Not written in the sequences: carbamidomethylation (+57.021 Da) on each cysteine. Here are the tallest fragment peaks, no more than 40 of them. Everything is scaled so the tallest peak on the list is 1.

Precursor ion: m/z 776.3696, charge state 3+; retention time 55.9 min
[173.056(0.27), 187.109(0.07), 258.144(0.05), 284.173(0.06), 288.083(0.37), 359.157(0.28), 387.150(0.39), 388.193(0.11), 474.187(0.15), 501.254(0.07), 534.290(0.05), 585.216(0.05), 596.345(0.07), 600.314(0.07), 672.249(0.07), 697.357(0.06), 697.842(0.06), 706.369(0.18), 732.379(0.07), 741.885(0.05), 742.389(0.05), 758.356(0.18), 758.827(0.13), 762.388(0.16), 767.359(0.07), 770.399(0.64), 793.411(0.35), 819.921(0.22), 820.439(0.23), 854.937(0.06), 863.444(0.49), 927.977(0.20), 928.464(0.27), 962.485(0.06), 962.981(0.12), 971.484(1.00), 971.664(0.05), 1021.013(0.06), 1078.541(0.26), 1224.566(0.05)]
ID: [Acetyl]-EDVSESVGASGQRPVFCPVHK (prob. 90%)
Calculated mass: 2326.1012 Da
Precursor mass error: -6.1 ppm
Intensity explained: 51%
Species: Homo sapiens
Precursor neutral mass: 2326.087 Da
Ions assigned:
ion	m/z
internal VS	187.11
y2	284.17
y12-H2O^2+	697.36
y12-NH3^2+	697.84
y12^2+	706.37
y13^2+	741.89
y13^2+ M+1	742.39
y14^2+	770.40
y15^2+	819.92
y16-NH3^2+	854.94
y16^2+	863.44
y17^2+	927.98
y18-H2O^2+	962.49
y18-NH3^2+	962.98
y18^2+	971.48
y19^2+	1021.01
y20^2+	1078.54

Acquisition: organism=Homo sapiens. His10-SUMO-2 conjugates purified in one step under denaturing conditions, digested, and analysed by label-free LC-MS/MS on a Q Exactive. The sample: strain: U2OS; treatment: hydroxyurea; time: 24 h; extract: His10-SUMO-2 conjugate purification (denaturing). The proteins underwent trypsin digestion. Peptides were fragmented with HCD.